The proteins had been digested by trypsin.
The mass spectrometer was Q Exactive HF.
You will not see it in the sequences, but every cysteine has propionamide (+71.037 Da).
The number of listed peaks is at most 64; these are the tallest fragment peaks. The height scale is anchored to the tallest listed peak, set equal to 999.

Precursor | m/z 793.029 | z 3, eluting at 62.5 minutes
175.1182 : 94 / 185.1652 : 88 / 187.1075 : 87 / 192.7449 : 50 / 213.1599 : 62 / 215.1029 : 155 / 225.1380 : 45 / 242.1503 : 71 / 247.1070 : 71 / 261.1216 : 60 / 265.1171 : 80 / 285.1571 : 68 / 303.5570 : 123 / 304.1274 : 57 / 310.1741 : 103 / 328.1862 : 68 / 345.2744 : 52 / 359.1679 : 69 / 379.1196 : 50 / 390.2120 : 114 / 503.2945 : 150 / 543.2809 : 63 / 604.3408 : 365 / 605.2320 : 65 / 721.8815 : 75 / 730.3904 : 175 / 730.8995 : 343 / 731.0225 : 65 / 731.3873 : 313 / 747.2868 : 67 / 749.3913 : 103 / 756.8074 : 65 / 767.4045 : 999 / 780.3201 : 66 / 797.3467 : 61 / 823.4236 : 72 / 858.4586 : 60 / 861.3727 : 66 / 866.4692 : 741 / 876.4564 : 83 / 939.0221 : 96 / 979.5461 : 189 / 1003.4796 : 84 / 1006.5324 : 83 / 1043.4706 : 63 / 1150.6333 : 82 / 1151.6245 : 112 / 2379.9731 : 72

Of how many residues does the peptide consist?
It contains 19 residues.

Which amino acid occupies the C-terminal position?
Arginine (R).

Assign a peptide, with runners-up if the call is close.
EYKDEDWNM[+15.9949]GNIVYTLTNR (99%)

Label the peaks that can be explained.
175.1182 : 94 y1 / 185.1652 : 88 IV-CO internal / 187.1075 : 87 ? / 192.7449 : 50 ? / 213.1599 : 62 IV internal / 215.1029 : 155 ? / 225.1380 : 45 ? / 242.1503 : 71 ? / 247.1070 : 71 ? / 261.1216 : 60 ? / 265.1171 : 80 a2 / 285.1571 : 68 GNI internal / 303.5570 : 123 ? / 304.1274 : 57 ? / 310.1741 : 103 ? / 328.1862 : 68 ? / 345.2744 : 52 ? / 359.1679 : 69 ? / 379.1196 : 50 ? / 390.2120 : 114 y3 / 503.2945 : 150 y4 / 543.2809 : 63 ? / 604.3408 : 365 y5 / 605.2320 : 65 b9-H2O^2 / 721.8815 : 75 ? / 730.3904 : 175 ? / 730.8995 : 343 ? / 731.0225 : 65 ? / 731.3873 : 313 ? / 747.2868 : 67 ? / 749.3913 : 103 y6-H2O / 756.8074 : 65 ? / 767.4045 : 999 y6 / 780.3201 : 66 b6 / 797.3467 : 61 ? / 823.4236 : 72 ? / 858.4586 : 60 ? / 861.3727 : 66 ? / 866.4692 : 741 y7 / 876.4564 : 83 ? / 939.0221 : 96 ? / 979.5461 : 189 y8 / 1003.4796 : 84 ? / 1006.5324 : 83 ? / 1043.4706 : 63 ? / 1150.6333 : 82 y10 / 1151.6245 : 112 ? / 2379.9731 : 72 ?

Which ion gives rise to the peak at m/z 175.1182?
The peak at m/z 175.1182 is y1: the last residue (R), charge 1+.

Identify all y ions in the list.
y1, y3, y4, y5, y6, y7, y8 and y10.

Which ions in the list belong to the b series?
b6.

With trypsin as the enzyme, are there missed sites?
1 in total, after K3.